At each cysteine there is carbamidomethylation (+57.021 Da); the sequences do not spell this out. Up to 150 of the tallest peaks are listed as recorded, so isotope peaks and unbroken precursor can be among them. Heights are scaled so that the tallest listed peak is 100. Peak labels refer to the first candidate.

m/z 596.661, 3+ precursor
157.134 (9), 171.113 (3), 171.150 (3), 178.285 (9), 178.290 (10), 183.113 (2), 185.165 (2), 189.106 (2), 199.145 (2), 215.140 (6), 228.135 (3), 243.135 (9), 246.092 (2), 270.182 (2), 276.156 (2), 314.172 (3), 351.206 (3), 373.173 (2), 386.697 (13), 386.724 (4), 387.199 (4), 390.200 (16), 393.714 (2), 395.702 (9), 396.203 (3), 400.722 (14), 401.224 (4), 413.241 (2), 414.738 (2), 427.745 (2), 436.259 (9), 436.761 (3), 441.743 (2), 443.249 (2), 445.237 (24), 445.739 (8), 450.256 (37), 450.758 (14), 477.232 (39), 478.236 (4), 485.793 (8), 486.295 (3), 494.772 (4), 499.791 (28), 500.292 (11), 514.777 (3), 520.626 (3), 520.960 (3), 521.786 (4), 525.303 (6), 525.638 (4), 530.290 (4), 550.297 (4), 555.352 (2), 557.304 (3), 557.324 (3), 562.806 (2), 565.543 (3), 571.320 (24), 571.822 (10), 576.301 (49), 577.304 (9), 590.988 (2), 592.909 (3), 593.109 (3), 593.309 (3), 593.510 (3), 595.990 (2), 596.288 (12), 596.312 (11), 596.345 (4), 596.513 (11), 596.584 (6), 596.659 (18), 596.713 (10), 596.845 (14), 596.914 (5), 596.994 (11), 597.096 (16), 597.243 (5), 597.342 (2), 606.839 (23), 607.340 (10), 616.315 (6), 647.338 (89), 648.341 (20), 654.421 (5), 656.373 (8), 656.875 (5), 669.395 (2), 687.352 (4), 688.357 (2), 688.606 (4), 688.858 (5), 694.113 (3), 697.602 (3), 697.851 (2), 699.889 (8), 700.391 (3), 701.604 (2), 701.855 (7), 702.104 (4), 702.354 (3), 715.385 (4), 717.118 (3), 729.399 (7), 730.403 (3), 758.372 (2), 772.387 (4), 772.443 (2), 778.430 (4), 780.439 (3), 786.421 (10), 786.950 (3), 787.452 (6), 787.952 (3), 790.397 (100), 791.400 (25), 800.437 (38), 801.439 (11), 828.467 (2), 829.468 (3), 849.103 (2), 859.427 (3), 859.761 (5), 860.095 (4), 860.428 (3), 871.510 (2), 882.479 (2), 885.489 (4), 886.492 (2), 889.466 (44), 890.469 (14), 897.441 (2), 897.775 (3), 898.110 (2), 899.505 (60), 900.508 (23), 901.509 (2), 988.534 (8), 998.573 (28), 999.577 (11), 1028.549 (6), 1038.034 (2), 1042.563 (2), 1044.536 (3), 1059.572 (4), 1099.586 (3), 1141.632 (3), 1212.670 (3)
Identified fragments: 276.16 y2 +EK, 390.20 y3 +N, 477.23 y4 +S, 576.30 y5 +V, 647.34 y6 +A, 790.40 y7 +E(+14.02), 395.70 y7++, 889.47 y8 +V, 445.24 y8++, 988.53 y9 +V, 494.77 y9++, 1059.57 y10 +A, 530.29 y10++, 246.09 b2 +MN, 616.32 b5 +KEI, 729.40 b6 +L, 800.44 b7 +A, 400.72 b7++, 899.51 b8 +V, 450.26 b8++, 998.57 b9 +V, 499.79 b9++, 1141.63 b10 +E(+14.02), 571.32 b10++, 1212.67 b11 +A, 606.84 b11++, 656.37 b12++ +V, 699.89 b13++ +S, 373.17 y3-NH3, 772.39 y7-H2O, 386.70 y7-H2O++, 882.48 b8-NH3, 441.74 b8-NH3++, 562.81 b10-NH3++, 772.44 a7, 871.51 a8, 590.99 precursor-NH3+++, 596.66 precursor+++, 171.11 int. AV, 171.15 int. VV-CO, 199.15 int. VV, 215.14 int. EI-CO, 243.14 int. EI, 270.18 int. AVV, 314.17 int. VE(+14.02)A, 413.24 int. AVVE(+14.02), 387.20 y7-H2O++ M+1, 396.20 y7++ M+1, 401.22 b7++ M+1, 445.74 y8++ M+1, 450.76 b8++ M+1, 478.24 y4 M+1, 500.29 b9++ M+1, 571.82 b10++ M+1, 577.30 y5 M+1, 607.34 b11++ M+1, 648.34 y6 M+1, 656.88 b12++ M+1, 700.39 b13++ M+1, 730.40 b6 M+1, 791.40 y7 M+1, 801.44 b7 M+1, 890.47 y8 M+1, 900.51 b8 M+1, 901.51 b8 M+2, 999.58 b9 M+1
Assignment: MNKEILAVVE(+14.02)AVSNEK (probable)
Elemental formula: C77H134N20O26S
Calculated monoisotopic mass: 1786.9499 Da
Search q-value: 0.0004
Neutral mass: 1786.961 Da

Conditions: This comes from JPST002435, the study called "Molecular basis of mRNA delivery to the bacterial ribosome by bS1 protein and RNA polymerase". The material is from Escherichia coli. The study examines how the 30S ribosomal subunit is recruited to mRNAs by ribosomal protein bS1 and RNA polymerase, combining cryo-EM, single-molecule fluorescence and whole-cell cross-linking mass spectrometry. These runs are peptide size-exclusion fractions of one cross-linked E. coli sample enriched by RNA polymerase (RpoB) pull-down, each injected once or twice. Experimental condition: fraction: peptide SEC fraction 8. Proteolysis was carried out with trypsin. Mass spectrometer Orbitrap Fusion Lumos, fragmentation HCD.